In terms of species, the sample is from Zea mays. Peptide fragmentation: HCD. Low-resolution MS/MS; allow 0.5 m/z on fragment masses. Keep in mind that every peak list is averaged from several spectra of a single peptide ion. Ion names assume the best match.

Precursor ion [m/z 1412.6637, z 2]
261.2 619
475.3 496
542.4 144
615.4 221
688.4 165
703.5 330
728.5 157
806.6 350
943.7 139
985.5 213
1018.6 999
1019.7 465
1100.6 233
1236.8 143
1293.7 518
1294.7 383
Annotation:
- 261.2: y3
- 475.3: y5
- 542.4: b5
- 728.5: b7
- 806.6: y8
- 985.5: b10
- 1018.6: y10
- 1019.7: y10 M+1
- 1100.6: b11
- 1236.8: y12
- 1293.7: y13
- 1294.7: y13 M+1
Match: LPSPM(+15.99)GESAVDC(+57.02)ASLGSMPDIAFTIGGK (prob. 0.90)
PTMs: oxidation on M5 and carbamidomethylation on C12
Explained intensity: 85%
Bond coverage: 10 of 27
Order not fixed by the main ion series: L1-M5, G6-E7, S8-V10, C12-L15, S17-M18, P19-D20, I21-F23, T24-I25, G26-K28